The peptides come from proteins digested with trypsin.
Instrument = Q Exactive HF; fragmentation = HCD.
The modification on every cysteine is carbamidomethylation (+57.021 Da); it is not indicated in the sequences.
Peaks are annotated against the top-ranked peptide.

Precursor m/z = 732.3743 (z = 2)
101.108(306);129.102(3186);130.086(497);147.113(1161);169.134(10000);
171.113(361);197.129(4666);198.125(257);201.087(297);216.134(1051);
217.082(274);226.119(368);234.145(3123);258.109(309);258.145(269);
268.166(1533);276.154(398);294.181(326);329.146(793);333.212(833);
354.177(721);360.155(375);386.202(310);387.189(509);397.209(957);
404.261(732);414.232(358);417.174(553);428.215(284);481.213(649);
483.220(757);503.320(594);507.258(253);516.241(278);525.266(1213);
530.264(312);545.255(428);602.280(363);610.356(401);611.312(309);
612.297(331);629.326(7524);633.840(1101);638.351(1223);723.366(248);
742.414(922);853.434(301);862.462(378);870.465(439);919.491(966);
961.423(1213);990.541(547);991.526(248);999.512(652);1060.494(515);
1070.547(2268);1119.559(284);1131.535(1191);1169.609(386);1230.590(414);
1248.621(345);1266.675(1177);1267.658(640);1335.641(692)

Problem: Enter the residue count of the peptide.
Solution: 14 residues.

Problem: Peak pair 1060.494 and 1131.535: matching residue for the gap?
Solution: Observed difference: 71.041. Matching residue: alanine (A). Residue mass: 71.037.

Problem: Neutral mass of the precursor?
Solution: 1462.734 Da, i.e. (m/z − 1.00728) × 2.

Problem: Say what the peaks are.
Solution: {"101.11": "a1", "129.10": "y1-H2O", "130.09": "y1-NH3", "147.11": "y1", "198.13": "b2-H2O", "216.13": "b2", "226.12": "int. AGP", "234.15": "y2", "258.11": "int. EAG", "258.15": "int. AVS", "333.21": "y3", "360.16": "int. PFD", "417.17": "int. GPFD", "481.21": "b9++", "503.32": "y5", "530.26": "int. PFDVA", "545.26": "b5", "602.28": "b6", "629.33": "int. PFDVAV", "723.37": "prec-H2O++", "862.46": "y8", "919.49": "y9", "961.42": "b9", "990.54": "y10", "1060.49": "b10", "1119.56": "y11", "1131.54": "b11", "1230.59": "b12", "1248.62": "y12", "1335.64": "y13"}

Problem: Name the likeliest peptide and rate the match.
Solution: KSEEAGPFDVAVSK
Match confidence: 0.99
Alternative assignments: n/a

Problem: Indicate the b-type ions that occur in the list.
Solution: b2, b5, b6, b9, b10, b11 and b12.

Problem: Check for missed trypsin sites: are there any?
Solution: 1 missed: after K1.

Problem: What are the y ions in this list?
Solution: y1, y2, y3, y5, y8, y9, y10, y11, y12 and y13.